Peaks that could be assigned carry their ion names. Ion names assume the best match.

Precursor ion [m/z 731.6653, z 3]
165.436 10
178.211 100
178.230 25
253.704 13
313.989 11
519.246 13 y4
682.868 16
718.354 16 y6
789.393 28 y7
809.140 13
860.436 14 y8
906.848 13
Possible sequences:
1. EC[Carbamidomethyl]YLK[GG]HDLC[Carbamidomethyl]AAAQENTR, good, 90%
Mods: carbamidomethylation on C2, a diglycine remnant of ubiquitin on K5 and carbamidomethylation on C9 | Molecular formula: C89H141N29O32S2 | Precursor error: +0.1 ppm | Explained intensity: 26% | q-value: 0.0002

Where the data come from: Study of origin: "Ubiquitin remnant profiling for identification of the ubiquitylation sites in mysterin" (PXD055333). Organism(s): Homo sapiens. Experimental condition: strain: HEK293T; material: cells; genotype: mysterin RZ finger mutant (H4509A) overexpression; extract: K-ε-GG ubiquitin remnant peptide enrichment. Cleavage enzyme: trypsin. How were the spectra acquired? On Orbitrap Fusion Lumos, using HCD.